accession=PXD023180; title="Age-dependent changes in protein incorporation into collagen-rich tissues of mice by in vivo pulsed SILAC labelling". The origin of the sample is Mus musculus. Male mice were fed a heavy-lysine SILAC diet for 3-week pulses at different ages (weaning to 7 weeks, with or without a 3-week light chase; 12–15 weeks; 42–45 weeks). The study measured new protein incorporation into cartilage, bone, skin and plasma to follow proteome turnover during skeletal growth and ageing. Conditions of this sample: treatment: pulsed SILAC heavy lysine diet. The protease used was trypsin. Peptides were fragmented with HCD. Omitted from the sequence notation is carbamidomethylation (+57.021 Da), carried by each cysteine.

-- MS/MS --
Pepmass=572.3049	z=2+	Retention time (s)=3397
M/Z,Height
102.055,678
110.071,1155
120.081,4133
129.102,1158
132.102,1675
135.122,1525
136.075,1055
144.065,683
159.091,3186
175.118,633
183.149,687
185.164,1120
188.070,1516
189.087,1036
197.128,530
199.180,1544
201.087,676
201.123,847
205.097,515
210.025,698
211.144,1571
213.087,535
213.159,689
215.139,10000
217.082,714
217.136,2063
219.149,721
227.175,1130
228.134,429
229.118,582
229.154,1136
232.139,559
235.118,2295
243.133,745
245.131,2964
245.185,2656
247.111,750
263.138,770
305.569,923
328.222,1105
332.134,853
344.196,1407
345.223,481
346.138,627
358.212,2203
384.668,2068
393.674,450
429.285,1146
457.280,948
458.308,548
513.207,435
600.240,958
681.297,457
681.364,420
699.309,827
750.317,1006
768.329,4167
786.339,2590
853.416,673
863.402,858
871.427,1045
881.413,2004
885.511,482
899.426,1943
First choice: HPDYSVSLLL (99%)
Modified residues: none; Chemical formula: C53H82N12O16; Calculated monoisotopic mass: 1142.5972 Da; Precursor mass error: -1.7 ppm; Matched intensity: 32%; Backbone bonds with an ion: 7 of 9; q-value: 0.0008; Source protein: Albumin (Alb, P07724); Specificity: one end was not made by the enzyme
Fragment annotation: 110.071: imm(H), 132.102: y1, 136.075: imm(Y), 227.175: y2-H2O, 235.118: b2, 245.185: y2, 332.134: b3-H2O, 384.668: b7-H2O++, 393.674: b7++, 513.207: b4, 600.240: b5, 681.297: b6-H2O, 699.309: b6, 768.329: b7-H2O, 786.339: b7, 871.427: a8, 881.413: b8-H2O, 899.426: b8